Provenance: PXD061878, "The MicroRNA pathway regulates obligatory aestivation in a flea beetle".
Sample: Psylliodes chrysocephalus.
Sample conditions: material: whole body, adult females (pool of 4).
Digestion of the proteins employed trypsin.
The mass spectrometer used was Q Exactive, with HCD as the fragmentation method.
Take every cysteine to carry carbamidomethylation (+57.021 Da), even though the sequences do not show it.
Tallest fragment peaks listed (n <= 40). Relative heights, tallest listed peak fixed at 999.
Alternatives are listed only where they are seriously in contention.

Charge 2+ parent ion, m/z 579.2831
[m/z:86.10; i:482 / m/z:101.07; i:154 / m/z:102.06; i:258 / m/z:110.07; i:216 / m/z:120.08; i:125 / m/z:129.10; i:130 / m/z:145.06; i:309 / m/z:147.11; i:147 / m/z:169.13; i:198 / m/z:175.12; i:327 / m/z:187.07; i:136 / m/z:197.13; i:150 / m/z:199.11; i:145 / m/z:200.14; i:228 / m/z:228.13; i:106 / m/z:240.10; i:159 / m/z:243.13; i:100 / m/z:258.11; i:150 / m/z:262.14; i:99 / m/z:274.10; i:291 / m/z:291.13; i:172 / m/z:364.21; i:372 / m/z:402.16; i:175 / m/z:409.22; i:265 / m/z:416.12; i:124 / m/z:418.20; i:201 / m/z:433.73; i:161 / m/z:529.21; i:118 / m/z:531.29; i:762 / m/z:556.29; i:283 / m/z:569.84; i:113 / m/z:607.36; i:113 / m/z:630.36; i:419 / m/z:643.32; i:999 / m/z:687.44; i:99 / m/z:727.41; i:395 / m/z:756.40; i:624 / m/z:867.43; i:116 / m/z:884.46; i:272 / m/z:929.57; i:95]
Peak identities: 175.12 [y1]; 409.22 [y3]; 556.29 [y4]; 643.32 [y5]; 756.40 [y6]; 884.46 [y7]; 145.06 [b2]; 274.10 [b3]; 402.16 [b4]; 867.43 [y7-NH3]; 433.73 [y7-H2O++]; 187.07 [int(GE)]; 240.10 [int(EQ-H2O)]; 258.11 [int(EQ)]; 86.10 [Imm-L/I]; 101.07 [Imm-Q]; 102.06 [Imm-E]; 120.08 [Imm-F]
Rank 1: SGEQLSFSFR
Estimated confidence: very strong
Other contenders: n/a
Mods: none; Theoretical neutral mass: 1156.5513 Da; Precursor error: +0.3 ppm; Explained intensity: 54%; Bond coverage: 7 of 9; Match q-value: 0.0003; Protein match: Ankyrin-2 (PSYICH_LOCUS9290, A0A9P0CU19); Residues: 1322-1331; Neutral mass: 1156.552 Da; Order not fixed by the main ion series: S1-G2, S8-F9